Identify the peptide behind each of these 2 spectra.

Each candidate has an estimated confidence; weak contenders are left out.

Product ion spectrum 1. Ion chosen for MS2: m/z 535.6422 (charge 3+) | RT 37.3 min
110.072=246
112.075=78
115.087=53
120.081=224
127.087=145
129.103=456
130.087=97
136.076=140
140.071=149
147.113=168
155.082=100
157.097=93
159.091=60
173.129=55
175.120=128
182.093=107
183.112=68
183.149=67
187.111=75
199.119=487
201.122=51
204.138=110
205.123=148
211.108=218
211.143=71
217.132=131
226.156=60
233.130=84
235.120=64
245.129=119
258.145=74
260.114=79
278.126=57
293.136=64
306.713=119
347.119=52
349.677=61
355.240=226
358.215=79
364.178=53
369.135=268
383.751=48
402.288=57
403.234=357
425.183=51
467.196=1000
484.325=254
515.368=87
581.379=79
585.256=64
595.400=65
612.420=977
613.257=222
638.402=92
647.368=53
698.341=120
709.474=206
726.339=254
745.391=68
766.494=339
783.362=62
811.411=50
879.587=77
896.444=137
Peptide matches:
* AC(cam)HPFLLGPPLVRK 99%
Intensity explained: 44% | Cleavages seen: 8 of 13
Ion assignments: y5 (612.420), y1-H2O (129.103), y7 (766.494), b3 (369.135), b6 (726.339), imm(H) (110.072), y6++ (355.240), imm(F) (120.081), b5 (613.257), y6 (709.474), y1 (147.113), b8 (896.444), a6 (698.341), y5++ (306.713), y1-NH3 (130.087), y4 (515.368), int(PFL) (358.215), y8 (879.587), y7++ (383.751)

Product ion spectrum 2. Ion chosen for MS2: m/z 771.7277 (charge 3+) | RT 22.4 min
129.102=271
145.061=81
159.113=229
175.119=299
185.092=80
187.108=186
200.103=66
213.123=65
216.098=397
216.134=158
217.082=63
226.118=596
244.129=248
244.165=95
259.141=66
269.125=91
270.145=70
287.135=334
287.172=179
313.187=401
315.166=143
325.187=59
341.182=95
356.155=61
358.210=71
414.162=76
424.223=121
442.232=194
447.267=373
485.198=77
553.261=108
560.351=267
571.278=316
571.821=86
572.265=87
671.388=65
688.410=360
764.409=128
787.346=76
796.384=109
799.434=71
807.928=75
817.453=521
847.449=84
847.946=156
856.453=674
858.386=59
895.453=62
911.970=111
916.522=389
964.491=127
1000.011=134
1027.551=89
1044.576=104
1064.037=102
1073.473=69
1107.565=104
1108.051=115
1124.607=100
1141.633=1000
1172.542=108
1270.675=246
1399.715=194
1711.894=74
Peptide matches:
* VSGAASEPSKEEPQVEQLGSKR 99%
Intensity explained: 80% | Cleavages seen: 17 of 21
Ion assignments: y10 (1141.633), y15++ (856.453), b3-H2O (226.118), y7 (817.453), int(PSK) (313.187), int(SGA) (216.098), y8 (916.522), y4 (447.267), y6 (688.410), int(SGAA) (287.135), y1 (175.119), y5 (560.351), b3 (244.129), y11 (1270.675), a2 (159.113), int(EPSK) (442.232), y12 (1399.715), b2 (187.108), a4 (287.172), a3 (216.134), y15-NH3++ (847.946), b4 (315.166), y18++ (1000.011), y13++ (764.409), y17++ (964.491), y16-H2O++ (911.970), b12 (1172.542), y9 (1044.576), y20++ (1064.037), y10-NH3 (1124.607), y9-NH3 (1027.551), y15-H2O++ (847.449), int(SG) (145.061), int(PS) (185.092), y14++ (807.928), y15 (1711.894), y7-H2O (799.434), int(GAA) (200.103), y6-NH3 (671.388), int(SE) (217.082), int(PQV) (325.187)

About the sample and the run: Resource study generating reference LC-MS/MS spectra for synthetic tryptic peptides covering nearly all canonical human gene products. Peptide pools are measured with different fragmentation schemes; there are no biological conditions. The data were collected using HCD fragmentation. Source: synthetic peptides.